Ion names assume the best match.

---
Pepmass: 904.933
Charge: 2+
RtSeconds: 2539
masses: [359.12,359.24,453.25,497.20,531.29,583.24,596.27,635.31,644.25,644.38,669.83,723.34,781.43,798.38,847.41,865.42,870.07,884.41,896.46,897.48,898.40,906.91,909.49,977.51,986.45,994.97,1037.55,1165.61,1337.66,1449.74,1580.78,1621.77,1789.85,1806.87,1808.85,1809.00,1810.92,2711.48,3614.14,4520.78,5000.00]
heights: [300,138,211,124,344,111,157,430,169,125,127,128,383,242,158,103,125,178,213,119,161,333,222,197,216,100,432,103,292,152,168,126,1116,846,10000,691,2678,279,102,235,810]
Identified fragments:
y3 +ALR 359.24
y5 +GD 531.29
y6 +L 644.38
y7 +H 781.43
y8 +Q 909.49
y10 +GA 1037.55
y13++ +GDE 669.83
y16++ +NQI 847.41
b11++ 583.24
parent 1808.85
Best match: DNQIGDEGAQHLGDALR (confidence 90%)
Modified residues: none | Elemental formula: C73H117N25O29 | Calculated mass: 1807.8449 Da | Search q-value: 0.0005 | Order not fixed by the main ion series: N2-I4, G5-E7, G8-A9, G13-D14, A15-R17

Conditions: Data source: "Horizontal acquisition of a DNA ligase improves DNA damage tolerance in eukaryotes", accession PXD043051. The sample was sourced from Adineta vaga. Sample conditions: material: whole animal soluble protein extract. Protease used: trypsin. Acquisition was done on timsTOF Pro.